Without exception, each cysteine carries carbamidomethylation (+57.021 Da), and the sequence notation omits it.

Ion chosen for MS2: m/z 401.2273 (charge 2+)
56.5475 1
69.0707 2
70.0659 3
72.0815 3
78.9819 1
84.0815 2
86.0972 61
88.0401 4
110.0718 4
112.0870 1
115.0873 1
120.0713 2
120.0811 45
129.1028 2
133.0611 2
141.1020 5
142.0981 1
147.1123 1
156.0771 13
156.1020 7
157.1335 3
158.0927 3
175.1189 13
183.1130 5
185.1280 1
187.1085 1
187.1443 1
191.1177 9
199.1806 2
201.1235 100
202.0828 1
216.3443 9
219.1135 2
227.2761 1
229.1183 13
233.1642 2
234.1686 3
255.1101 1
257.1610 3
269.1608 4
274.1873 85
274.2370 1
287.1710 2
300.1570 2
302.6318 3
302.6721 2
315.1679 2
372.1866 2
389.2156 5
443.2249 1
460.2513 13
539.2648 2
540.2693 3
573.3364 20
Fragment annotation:
175.1189 → y1
274.1873 → y2
389.2156 → y3
460.2513 → y4
573.3364 → y5
287.1710 → y5^2
229.1183 → b2
158.0927 → y1-17
257.1610 → y2-17
372.1866 → y3-17
443.2249 → y4-17
88.0401 → a1
201.1235 → a2
157.1335 → internal IA-28
185.1280 → internal IA
300.1570 → internal IAD
72.0815 → Imm-V
86.0972 → Imm-L/I
112.0870 → Imm-R-17
Plausible peptides:
1. DIIADVR: 99%
Modifications: none | Formula: C34H60N10O12 | Precursor mass error: +1.0 ppm | Intensity explained: 69% | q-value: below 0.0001 | Protein: Annexin (EmuJ_000330300, A0A068XXM5) | Position in protein: 293-299 | Organism: Echinococcus multilocularis | Measured neutral mass: 800.440 Da

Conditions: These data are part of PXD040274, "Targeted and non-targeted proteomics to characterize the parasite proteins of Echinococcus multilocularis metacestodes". Organism of origin: Echinococcus multilocularis. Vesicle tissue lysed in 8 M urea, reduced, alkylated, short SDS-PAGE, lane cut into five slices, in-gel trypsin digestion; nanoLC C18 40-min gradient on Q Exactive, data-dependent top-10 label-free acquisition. Experimental condition: material: metacestode vesicle tissue; method: nanoLC C18, Q Exactive, data-dependent label-free. The sample was digested using trypsin. The data were collected using HCD fragmentation.